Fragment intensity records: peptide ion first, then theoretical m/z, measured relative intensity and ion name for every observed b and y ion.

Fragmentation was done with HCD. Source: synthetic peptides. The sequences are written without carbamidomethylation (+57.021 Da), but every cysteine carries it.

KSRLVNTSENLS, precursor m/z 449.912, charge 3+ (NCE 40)
106.050 100 y1
219.134 3 y2
292.698 3 b5^2+
400.243 8 b7^2+
443.759 7 b8^2+
565.302 8 b10^2+
584.388 10 b5
698.431 10 b6
886.510 3 b8
1015.553 9 b9
1129.596 4 b10

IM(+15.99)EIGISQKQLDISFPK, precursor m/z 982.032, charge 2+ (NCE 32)
147.113 12 y1
244.166 100 y2
261.127 29 b2
390.169 52 b3
391.234 18 y3
478.266 20 y4
503.253 8 b4
560.275 14 b5
572.805 2 b10^2+
591.350 22 y5
645.856 3 y11^2+
673.359 6 b6
686.861 3 b12^2+
702.398 2 y12^2+
706.377 11 y6
730.909 12 y13^2+
787.451 15 y14^2+
819.461 9 y7
851.972 8 y15^2+
888.450 2 b8
925.490 8 y16^2+
947.520 14 y8
1075.615 14 y9
1144.603 3 b10
1203.673 7 y10
1257.687 3 b11
1290.705 37 y11
1372.714 8 b12
1403.789 7 y12
1460.811 34 y13
1573.895 8 y14
1702.937 8 y15
1719.899 2 b15

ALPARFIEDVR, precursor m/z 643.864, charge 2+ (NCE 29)
175.119 6 y1
185.128 2 b2
274.187 100 y2
282.181 1 b3
353.218 1 b4
389.214 2 y3
509.319 1 b5
551.804 3 y9^2+
608.346 1 y10^2+
778.409 2 y6
898.515 2 b8
1013.541 73 b9
1102.600 1 y9
1112.610 2 b10

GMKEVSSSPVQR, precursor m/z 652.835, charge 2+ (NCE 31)
175.119 7 y1
189.069 3 b2
303.178 2 y2
317.164 12 b3
402.246 1 y3
446.207 40 b4
499.299 17 y4
545.275 25 b5
558.804 48 y10^2+
586.331 15 y5
624.324 3 y11^2+
632.307 7 b6
673.363 27 y6
719.339 2 b7
760.395 100 y7
806.371 3 b8
859.463 72 y8
988.506 66 y9
1002.492 1 b10
1116.601 7 y10
1130.551 1 b11

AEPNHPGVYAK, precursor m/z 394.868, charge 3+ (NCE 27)
147.113 21 y1
201.087 24 b2
218.150 7 y2
317.682 12 y6^2+
386.211 10 y7^2+
443.233 13 y8^2+
491.759 100 y9^2+
537.303 6 y5
634.356 46 y6
771.415 14 y7

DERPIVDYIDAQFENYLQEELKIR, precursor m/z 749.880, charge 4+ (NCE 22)
175.119 1 y1
245.077 2 b2
288.203 1 y2
306.161 1 b5^2+
329.716 1 y5^2+
355.695 3 b6^2+
394.237 1 y6^2+
401.178 4 b3
413.209 12 b7^2+
416.298 1 y3
458.267 1 y7^2+
478.924 1 y11^3+
494.740 51 b8^2+
498.231 1 b4
514.809 2 y8^2+
527.947 3 y12^3+
529.382 1 y4
551.282 33 b9^2+
570.633 8 y13^3+
594.312 8 y14^3+
596.340 2 y9^2+
608.796 26 b10^2+
611.315 12 b5
632.655 10 y15^3+
644.314 24 b11^2+
653.362 9 y10^2+
658.425 1 y5
670.349 15 y16^3+
708.344 10 b12^2+
710.383 14 b6
717.883 32 y11^2+
724.704 7 y17^3+
763.046 2 y18^3+
781.878 7 b13^2+
787.467 1 y6
791.417 59 y12^2+
796.069 1 y19^3+
825.410 27 b7
855.446 36 y13^2+
890.965 27 y14^2+
903.421 1 b15^2+
915.526 1 y7
918.148 1 y22^3+
941.468 1 b23^3+
948.479 100 y15^2+
988.473 43 b8
1005.021 14 y16^2+
1028.610 1 y8
1086.552 3 y17^2+
1101.557 8 b9
1144.066 4 y18^2+
1216.584 4 b10
1287.622 2 b11
1415.680 1 b12

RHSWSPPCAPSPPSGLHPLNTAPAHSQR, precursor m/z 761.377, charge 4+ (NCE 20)
376.185 7 b6^2+
504.727 27 b8^2+
540.246 67 b9^2+
567.279 6 b4
588.772 6 b10^2+
593.980 49 y17^3+
596.315 6 y11^2+
632.288 30 b11^2+
654.311 33 b5
655.341 83 y19^3+
679.020 14 y20^3+
695.358 7 y6
726.022 7 b20^3+
729.341 9 b13^2+
732.364 7 y21^3+
797.066 34 y23^3+
841.940 17 y16^2+
890.466 59 y17^2+
933.982 16 y18^2+
982.508 100 y19^2+
1008.447 7 b8
1018.027 9 y20^2+
1079.484 40 b9
1263.569 12 b11

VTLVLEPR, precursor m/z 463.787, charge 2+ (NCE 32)
175.119 5 y1
201.123 31 b2
257.653 1 y4^2+
272.172 75 y2
307.187 2 y5^2+
314.207 11 b3
363.729 1 y6^2+
401.214 14 y3
413.276 2 b4
514.298 94 y4
613.367 89 y5
726.451 100 y6
827.499 32 y7

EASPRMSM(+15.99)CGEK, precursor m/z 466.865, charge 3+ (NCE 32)
147.113 29 y1
201.087 3 b2
247.107 3 y4^2+
276.155 3 y2
333.177 34 y3
493.208 90 y4
507.712 22 y8^2+
556.238 100 y9^2+
599.754 62 y10^2+
635.273 11 y11^2+
672.313 25 b6
858.315 3 y7